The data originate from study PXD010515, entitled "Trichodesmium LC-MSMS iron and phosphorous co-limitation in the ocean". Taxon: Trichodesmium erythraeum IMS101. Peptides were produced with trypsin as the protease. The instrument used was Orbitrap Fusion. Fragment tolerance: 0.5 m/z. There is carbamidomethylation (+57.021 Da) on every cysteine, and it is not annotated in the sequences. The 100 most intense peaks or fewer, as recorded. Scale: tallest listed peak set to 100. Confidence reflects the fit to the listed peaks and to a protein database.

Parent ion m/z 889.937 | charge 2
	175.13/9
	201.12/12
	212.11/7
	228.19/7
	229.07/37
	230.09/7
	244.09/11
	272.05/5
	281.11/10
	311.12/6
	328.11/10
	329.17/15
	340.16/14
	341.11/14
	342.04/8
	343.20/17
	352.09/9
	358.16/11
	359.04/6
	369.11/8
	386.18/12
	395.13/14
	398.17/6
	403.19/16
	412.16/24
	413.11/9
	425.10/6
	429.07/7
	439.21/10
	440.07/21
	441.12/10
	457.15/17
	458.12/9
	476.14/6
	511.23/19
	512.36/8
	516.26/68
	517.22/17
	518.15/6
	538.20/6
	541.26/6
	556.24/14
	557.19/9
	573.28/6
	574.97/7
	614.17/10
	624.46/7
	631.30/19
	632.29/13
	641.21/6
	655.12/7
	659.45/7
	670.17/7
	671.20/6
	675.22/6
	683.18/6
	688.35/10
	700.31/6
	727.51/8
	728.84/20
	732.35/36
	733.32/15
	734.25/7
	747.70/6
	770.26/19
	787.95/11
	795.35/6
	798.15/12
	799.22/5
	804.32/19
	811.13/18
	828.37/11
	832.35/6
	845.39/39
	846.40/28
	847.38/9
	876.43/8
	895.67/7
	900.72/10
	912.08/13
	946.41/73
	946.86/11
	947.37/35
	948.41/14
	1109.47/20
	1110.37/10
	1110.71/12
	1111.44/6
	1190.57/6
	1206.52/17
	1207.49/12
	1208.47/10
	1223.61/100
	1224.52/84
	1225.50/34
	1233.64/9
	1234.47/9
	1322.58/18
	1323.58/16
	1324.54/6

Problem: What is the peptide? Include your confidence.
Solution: VENNVNYTLTDLNNR
How sure: 99%

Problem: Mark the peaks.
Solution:
175.13: y1
403.19: y3
516.26: y4
631.30: y5
732.35: y6
845.39: y7
946.41: y8
1109.47: y9
1223.61: y10
1322.58: y11
229.07: b2
343.20: b3
457.15: b4
556.24: b5
670.17: b6
272.05: y2-NH3
828.37: y7-NH3
1206.52: y10-NH3
439.21: b4-H2O
440.07: b4-NH3
538.20: b5-H2O
201.12: a2
429.07: a4
517.22: y4 13C
733.32: y6 13C
1110.37: y9 13C
1207.49: y10-NH3 13C
1224.52: y10 13C
1323.58: y11 13C

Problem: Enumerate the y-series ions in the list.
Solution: y1, y3, y4, y5, y6, y7, y8, y9, y10 and y11.

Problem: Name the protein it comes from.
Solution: Pentapeptide repeat (Tery_2129, Q113G1), residues 29 to 43.